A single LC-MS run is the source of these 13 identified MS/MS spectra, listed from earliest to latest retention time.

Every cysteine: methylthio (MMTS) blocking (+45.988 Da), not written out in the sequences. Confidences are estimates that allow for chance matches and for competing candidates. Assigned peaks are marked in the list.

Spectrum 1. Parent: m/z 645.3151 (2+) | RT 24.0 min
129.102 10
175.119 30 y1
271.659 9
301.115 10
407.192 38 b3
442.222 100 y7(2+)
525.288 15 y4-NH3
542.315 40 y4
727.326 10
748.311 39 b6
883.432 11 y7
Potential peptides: {"KYDPEDPNRR": 0.90}
Cleavages seen: 3 of 9

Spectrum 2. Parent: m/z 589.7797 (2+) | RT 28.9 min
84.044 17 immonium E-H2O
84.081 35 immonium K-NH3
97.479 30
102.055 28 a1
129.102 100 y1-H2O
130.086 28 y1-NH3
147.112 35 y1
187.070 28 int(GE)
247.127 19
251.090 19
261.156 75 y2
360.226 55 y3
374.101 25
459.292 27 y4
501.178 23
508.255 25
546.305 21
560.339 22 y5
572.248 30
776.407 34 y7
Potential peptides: {"ESGESETVVNK": 0.99}
Cleavages seen: 6 of 10

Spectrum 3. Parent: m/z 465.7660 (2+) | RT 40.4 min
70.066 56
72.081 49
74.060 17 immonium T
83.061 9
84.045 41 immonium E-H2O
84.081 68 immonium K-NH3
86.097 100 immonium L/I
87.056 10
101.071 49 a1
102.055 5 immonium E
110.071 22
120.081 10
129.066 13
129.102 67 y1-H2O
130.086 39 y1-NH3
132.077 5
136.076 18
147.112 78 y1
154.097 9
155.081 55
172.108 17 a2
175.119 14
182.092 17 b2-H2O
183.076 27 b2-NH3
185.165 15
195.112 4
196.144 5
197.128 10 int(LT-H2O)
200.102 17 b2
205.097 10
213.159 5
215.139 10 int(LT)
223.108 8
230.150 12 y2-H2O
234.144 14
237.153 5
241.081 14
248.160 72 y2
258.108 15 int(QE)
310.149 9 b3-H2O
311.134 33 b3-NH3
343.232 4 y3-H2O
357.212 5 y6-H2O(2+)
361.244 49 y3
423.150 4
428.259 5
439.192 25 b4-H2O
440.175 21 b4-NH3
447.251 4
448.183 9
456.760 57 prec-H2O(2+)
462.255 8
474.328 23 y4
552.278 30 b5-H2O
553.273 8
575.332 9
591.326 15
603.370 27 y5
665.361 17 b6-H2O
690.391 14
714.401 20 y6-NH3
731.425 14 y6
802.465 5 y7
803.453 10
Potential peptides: {"QAQEILTK": 0.99}
Cleavages seen: 7 of 7

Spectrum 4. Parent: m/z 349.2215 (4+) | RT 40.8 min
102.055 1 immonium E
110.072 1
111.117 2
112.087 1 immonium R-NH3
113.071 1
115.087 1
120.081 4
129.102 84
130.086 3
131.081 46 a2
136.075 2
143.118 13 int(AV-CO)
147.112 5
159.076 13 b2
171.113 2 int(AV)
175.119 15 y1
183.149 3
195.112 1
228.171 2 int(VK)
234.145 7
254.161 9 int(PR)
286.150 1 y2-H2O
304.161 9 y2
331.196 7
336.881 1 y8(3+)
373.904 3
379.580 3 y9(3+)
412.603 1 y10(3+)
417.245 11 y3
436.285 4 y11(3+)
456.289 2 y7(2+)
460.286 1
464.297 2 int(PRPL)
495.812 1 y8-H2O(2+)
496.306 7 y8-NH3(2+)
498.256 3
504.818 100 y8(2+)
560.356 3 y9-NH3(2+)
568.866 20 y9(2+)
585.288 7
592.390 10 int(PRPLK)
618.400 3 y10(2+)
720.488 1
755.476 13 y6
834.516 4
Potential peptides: {"SAVKPRPLKLER": 0.99}
Cleavages seen: 9 of 11

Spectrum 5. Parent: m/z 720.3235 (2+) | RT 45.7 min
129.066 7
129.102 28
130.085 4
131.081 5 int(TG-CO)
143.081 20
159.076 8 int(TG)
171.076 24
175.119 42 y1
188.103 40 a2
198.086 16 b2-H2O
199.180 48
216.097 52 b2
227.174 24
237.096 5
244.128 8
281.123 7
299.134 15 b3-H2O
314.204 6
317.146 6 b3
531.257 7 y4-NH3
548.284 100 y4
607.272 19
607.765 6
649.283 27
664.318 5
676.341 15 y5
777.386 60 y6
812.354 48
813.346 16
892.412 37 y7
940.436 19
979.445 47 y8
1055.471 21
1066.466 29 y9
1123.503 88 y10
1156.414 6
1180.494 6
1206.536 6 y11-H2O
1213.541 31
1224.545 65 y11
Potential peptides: {"NTTGSSDTQPFER": 0.99}
Cleavages seen: 9 of 12

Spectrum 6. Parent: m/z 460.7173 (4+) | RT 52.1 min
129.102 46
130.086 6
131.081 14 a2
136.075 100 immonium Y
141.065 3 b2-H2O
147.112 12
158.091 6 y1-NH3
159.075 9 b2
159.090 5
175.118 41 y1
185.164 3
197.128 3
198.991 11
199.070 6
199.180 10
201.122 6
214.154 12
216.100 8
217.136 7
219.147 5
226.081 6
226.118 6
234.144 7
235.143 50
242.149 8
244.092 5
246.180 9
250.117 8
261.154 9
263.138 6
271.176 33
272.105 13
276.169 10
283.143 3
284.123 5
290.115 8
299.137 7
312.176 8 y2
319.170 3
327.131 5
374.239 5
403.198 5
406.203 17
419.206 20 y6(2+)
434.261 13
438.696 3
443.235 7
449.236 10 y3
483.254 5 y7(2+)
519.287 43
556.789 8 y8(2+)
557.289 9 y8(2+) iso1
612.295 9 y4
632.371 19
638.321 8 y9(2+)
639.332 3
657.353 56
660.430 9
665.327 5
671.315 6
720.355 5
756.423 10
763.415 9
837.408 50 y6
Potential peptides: {"GTENYYFKPQYHHR": 0.99}
Cleavages seen: 9 of 13

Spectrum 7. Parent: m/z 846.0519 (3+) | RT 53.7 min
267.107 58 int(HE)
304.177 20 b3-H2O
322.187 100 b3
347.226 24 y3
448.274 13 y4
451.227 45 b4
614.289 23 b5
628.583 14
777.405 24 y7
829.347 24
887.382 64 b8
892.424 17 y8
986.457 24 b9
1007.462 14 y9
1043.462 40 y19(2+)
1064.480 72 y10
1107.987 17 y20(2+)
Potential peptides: {"ALHEYSDAVNEDKGDDQSNTSLK": 0.99}
Cleavages seen: 11 of 22

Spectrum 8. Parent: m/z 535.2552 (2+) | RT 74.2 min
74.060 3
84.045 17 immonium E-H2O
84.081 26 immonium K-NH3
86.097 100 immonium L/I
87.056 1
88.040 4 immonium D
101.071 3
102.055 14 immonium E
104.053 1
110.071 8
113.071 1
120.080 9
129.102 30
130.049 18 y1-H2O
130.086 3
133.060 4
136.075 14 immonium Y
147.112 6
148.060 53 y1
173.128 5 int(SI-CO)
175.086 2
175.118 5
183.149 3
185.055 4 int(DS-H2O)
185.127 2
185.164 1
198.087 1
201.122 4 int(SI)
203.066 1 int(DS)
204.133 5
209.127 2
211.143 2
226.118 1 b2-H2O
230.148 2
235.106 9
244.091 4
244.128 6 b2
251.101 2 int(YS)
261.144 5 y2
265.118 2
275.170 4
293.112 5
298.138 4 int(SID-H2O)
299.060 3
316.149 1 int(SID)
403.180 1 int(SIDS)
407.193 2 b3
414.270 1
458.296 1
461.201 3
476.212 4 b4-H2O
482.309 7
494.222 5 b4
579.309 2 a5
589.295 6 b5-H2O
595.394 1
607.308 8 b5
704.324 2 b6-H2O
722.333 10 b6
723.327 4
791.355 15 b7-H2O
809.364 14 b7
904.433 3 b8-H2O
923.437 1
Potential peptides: {"KDYSIDSIE": 0.99}
Cleavages seen: 7 of 8

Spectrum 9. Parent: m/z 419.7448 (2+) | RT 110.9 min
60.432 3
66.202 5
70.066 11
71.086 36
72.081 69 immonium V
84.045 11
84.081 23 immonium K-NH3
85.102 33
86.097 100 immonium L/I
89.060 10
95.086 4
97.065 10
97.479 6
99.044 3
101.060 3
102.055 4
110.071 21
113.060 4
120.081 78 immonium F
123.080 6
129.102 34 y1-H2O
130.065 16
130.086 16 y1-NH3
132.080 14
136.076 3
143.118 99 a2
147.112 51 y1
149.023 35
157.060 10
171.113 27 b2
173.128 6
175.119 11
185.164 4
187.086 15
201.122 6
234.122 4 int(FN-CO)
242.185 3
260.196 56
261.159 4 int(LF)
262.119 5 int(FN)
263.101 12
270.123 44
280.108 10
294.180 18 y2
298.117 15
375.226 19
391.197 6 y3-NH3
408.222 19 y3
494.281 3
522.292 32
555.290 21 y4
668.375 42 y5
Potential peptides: {"AVLFNFK": 0.98}
Cleavages seen: 5 of 6

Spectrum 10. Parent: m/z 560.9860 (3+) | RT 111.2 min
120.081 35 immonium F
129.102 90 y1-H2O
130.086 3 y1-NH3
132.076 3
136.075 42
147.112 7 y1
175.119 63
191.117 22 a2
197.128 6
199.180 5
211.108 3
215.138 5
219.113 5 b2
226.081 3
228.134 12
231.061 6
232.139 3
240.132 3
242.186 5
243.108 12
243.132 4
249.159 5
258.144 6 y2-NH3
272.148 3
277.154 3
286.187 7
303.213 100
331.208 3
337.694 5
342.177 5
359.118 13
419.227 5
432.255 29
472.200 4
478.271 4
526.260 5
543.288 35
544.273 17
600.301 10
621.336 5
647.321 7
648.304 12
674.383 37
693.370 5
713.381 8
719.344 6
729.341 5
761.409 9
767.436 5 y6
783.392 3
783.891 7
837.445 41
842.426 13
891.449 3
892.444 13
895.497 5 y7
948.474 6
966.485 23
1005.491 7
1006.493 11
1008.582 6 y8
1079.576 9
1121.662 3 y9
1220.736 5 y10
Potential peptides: {"AFNQVLLQEHLIQK": 0.90}
Cleavages seen: 7 of 13

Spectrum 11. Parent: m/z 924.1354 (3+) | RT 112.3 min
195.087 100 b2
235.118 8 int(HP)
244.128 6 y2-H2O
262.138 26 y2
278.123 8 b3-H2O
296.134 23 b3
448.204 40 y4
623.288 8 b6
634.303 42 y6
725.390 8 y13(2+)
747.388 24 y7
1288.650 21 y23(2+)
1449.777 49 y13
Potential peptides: {"GHTNNVDSVIFHPHQNLIISVGEDK": 0.90}
Cleavages seen: 8 of 24

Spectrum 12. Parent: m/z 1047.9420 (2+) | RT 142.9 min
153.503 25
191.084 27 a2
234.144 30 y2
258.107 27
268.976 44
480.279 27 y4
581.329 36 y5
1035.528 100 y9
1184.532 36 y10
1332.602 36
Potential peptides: {"SMSDNTQFCPEDLTFVSK": 0.90}
Cleavages seen: 5 of 17

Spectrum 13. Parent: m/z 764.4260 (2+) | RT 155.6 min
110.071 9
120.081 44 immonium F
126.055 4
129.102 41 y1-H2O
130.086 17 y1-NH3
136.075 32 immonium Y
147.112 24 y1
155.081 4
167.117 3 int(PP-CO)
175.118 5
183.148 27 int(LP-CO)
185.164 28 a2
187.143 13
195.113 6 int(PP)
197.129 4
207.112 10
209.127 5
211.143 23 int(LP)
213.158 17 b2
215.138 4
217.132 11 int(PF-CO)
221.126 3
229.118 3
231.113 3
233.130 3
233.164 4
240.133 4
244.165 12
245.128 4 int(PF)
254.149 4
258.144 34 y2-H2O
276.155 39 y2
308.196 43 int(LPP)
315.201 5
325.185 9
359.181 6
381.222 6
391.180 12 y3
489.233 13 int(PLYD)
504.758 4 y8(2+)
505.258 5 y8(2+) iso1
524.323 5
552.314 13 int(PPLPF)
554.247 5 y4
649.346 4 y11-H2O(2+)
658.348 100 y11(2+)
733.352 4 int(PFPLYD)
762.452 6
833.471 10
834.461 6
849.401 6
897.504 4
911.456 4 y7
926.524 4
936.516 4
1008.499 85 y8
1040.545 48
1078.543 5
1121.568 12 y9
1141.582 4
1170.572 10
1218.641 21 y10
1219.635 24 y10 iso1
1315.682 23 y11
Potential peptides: {"VLPPLPFPLYDEK": 0.99}
Cleavages seen: 9 of 12

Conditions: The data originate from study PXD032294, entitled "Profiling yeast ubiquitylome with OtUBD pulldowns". Origin (species): Saccharomyces cerevisiae. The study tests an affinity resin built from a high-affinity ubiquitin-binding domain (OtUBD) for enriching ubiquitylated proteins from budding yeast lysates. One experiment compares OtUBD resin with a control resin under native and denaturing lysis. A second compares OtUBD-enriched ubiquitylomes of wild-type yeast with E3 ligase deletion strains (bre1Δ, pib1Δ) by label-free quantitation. Sample details: material: whole cell lysate, affinity pulldown eluate; medium: YPD; time: mid-exponential phase. Protease: trypsin. Acquisition was done on Q Exactive.